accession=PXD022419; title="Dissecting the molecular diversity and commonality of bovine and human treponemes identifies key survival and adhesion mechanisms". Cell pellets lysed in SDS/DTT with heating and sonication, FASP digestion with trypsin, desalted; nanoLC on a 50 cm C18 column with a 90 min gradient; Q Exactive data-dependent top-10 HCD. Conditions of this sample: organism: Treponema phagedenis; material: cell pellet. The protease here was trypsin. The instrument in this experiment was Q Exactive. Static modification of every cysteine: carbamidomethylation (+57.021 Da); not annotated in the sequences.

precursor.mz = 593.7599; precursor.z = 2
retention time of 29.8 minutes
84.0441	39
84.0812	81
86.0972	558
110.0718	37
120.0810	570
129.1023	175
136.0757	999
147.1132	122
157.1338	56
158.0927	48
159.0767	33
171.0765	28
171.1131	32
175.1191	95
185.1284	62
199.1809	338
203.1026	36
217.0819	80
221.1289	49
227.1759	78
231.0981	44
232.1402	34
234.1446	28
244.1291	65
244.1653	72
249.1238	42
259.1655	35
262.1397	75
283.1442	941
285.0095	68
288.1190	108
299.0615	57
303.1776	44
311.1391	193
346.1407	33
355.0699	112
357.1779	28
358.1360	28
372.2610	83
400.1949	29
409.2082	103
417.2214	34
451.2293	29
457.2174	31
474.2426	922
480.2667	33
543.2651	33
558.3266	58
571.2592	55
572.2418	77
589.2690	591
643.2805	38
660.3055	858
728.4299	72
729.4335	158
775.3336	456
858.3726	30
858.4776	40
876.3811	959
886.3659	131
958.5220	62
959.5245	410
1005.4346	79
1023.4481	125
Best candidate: YFTDAN(deam)GNAGR
Estimated confidence: 99%
Close rivals: none
Chemical formula: C50H71N15O19
Calculated mass: 1185.5051 Da
Precursor mass error: +0.2 ppm
Cleavages seen: 10 of 10
Order taken from the database: none
Labelled peaks: F immonium (120.0810), Y immonium (136.0757), y1-NH3+ (158.0927), y1+ (175.1191), int(TD) (217.0819), int(FT-CO) (221.1289), y2+ (232.1402), int(FT) (249.1238), a2+ (283.1442), int(TDA) (288.1190), y3+ (303.1776), b2+ (311.1391), int(AN(deam)GN) (358.1360), y4-NH3+ (400.1949), y4+ (417.2214), y5-NH3+ (457.2174), y5+ (474.2426), y6-NH3+ (572.2418), y6+ (589.2690), y7-NH3+ (643.2805), y7+ (660.3055), y8+ (775.3336), y9-H2O+ (858.3726), y9+ (876.3811), y10-H2O+ (1005.4346), y10+ (1023.4481)